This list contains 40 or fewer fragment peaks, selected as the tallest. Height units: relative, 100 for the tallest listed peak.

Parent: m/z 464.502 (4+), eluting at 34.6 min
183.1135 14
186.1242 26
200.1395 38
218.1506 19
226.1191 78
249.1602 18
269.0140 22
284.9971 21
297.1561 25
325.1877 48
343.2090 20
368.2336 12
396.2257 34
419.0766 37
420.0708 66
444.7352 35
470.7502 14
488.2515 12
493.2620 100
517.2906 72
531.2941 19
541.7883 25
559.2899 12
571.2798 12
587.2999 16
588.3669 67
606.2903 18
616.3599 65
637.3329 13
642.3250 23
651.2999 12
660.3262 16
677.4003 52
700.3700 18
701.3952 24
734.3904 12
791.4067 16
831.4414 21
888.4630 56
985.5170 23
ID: APQVYTIPPPK(+57.02)EQMAK
Confidence in the match: likely, 70%
Neutral mass: 1853.979 Da
Explained peaks: 218.1506 -> y2 +AK; 606.2903 -> y5 +EQM; 791.4067 -> y6 +K(+57.02); 888.4630 -> y7 +P; 444.7352 -> y7^2; 985.5170 -> y8 +P; 493.2620 -> y8^2; 541.7883 -> y9^2 +P; 297.1561 -> b3 +APQ; 396.2257 -> b4 +V; 559.2899 -> b5 +Y; 200.1395 -> y2-18; 642.3250 -> b6-18; 531.2941 -> a5; 325.1877 -> PQV internal; 488.2515 -> PQVY internal; 637.3329 -> PPK(+57.02)EQ internal; 734.3904 -> PPPK(+57.02)EQ internal

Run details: The sample was digested using trypsin. The mass spectrometer used was Q Exactive, with HCD as the fragmentation method.